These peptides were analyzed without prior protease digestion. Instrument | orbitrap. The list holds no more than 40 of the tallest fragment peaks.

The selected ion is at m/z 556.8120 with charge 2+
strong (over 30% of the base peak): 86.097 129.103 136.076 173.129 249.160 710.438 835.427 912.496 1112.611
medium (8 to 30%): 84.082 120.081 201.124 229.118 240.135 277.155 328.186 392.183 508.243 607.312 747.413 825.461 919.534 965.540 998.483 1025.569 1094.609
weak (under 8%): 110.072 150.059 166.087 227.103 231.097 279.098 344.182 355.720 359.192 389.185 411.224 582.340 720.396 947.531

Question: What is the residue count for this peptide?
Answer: 9 residues long.

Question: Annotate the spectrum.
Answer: 84.08 immonium K-17, 86.10 immonium L/I, 120.08 immonium F, 166.09 y1, 173.13 a2, 201.12 b2, 355.72 y5^2, 582.34 y4, 710.44 y5, 825.46 y6, 912.50 y7, 919.53 a8, 947.53 b8, 1025.57 y8, 1112.61 prec

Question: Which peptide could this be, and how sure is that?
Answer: {"SLSDKRFLF": 0.99}

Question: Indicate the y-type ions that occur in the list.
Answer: y1, y4, y5, y6, y7 and y8.

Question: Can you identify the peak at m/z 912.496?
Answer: At m/z 912.496 the ion is y7, which denotes the last 7 residues (SDKRFLF), charge 1+.

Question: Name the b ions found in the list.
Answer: b2 and b8.

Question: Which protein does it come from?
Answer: Discoidin, CUB and LCCL domain-containing protein 1 (DCBLD1, Q8N8Z6), residues 242 to 250.